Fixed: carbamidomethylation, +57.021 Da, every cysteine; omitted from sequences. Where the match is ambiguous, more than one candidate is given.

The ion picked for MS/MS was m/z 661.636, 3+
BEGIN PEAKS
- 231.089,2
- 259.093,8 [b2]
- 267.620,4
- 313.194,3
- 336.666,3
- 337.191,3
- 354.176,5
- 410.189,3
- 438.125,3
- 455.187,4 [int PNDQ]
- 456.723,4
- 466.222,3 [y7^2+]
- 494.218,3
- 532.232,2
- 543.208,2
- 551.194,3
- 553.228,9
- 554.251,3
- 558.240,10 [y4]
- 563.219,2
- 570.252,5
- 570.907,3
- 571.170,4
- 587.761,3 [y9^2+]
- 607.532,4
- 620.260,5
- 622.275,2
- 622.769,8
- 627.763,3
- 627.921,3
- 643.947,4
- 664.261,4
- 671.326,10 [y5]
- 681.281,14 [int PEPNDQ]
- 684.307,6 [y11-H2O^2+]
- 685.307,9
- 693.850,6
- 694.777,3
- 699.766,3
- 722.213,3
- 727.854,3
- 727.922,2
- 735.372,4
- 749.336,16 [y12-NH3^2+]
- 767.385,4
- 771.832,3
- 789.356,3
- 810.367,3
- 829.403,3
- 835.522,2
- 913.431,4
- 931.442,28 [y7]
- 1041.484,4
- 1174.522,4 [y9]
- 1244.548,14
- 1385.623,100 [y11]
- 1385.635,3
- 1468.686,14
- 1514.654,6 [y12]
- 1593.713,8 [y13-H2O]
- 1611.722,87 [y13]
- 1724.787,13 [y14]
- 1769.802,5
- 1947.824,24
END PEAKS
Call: EELPEPNDQPYINHCK
Confidence: 0.99
Modifications: only the fixed ones | Matched intensity: 59% | Precursor neutral mass: 1981.886 Da

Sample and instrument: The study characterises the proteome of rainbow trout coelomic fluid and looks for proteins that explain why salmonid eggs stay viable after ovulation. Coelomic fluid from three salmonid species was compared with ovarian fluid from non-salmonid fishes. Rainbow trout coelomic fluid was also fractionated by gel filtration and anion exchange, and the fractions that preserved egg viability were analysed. The proteins were cleaved with trypsin. What were the spectra measured on? timsTOF Pro.